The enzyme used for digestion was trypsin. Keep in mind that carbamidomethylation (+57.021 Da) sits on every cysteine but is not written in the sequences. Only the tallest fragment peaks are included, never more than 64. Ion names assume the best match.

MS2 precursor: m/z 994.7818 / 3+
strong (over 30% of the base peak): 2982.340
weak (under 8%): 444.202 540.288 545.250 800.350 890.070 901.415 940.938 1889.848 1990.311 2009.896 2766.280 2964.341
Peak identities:
b5	444.202
y5	540.288
b6	545.250
y14++	800.350
y17++	940.938
y18	2009.896
y26	2766.280
precursor	2982.340
Top candidate: SEVGATEADLEPLAHDAFNDVCTPGNPR - 90%
Modified residues: only the fixed ones
Theoretical neutral mass: 2981.3461 Da
Precursor error: -7.6 ppm
Share of listed intensity explained: 91%
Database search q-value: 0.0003
Neutral mass: 2981.324 Da
Stretches of unproven order: S1-E2, V3-A5, E7-L10, P12-A14, H15-T23, P24-R28